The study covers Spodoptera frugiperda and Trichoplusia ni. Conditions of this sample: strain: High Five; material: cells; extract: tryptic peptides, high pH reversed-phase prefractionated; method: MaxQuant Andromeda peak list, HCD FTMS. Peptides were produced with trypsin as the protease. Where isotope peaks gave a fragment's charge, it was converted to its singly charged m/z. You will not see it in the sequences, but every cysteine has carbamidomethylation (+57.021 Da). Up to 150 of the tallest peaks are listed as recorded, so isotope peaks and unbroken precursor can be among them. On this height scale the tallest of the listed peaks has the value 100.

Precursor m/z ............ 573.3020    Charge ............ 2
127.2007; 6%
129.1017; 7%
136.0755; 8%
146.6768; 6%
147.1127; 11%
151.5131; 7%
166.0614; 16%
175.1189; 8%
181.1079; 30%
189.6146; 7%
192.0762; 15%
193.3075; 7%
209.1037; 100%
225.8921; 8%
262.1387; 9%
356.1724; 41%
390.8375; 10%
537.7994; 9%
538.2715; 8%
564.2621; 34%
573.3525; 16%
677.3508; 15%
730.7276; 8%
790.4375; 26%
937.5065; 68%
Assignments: 209.1037: b2, 937.5065: y8, 356.1724: b3, 564.2621: y5, 181.1079: a2, 790.4375: y7, 677.3508: y6, 147.1127: y1, 262.1387: y2, 129.1017: y1-H2O
Peptide call: AHFLLSTNDK
Chance of being right: 99%
Could also be: none close
Calculated mass: 1144.5877 Da | Share of listed intensity explained: 71% | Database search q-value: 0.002